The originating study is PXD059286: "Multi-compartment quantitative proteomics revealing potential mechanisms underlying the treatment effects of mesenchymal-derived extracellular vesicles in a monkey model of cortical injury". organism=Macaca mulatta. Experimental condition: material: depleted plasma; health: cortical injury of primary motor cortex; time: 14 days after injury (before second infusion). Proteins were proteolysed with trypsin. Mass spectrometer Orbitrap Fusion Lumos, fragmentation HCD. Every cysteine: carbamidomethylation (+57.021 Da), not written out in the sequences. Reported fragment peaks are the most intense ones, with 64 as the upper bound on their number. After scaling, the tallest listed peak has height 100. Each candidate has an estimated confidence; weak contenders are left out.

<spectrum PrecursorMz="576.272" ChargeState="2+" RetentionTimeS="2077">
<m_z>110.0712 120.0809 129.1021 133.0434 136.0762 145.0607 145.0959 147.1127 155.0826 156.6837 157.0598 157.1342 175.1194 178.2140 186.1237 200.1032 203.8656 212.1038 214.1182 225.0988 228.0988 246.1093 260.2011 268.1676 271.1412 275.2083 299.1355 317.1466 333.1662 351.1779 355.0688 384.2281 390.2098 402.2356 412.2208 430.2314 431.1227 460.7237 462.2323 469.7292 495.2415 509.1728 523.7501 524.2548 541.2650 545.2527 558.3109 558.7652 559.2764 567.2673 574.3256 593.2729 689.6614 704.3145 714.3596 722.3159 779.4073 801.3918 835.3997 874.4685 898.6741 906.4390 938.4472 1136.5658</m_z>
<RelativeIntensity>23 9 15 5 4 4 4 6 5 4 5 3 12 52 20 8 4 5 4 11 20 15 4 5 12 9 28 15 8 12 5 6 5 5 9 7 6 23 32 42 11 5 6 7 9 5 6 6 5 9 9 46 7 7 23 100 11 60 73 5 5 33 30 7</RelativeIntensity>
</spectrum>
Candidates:
  SGTALEMGTER (99%)
Molecular formula: C45H78N14O19S | Matched intensity: 47% | Bond coverage: 7 of 10 | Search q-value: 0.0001 | Order not shown by the fragments: S1-G2, G8-E10
Fragment annotation:
145.06 → b2
175.12 → y1
228.10 → b3-H2O
246.11 → b3
299.14 → b4-H2O
317.15 → b4
402.24 → a5
412.22 → b5-H2O
430.23 → b5
462.23 → y4
495.24 → y9-H2O^2+
523.75 → y10-H2O^2+
524.25 → y10-H2O^2+ 13C
541.27 → b6-H2O
559.28 → b6
567.27 → prec-H2O^2+
593.27 → y5
722.32 → y6
835.40 → y7
906.44 → y8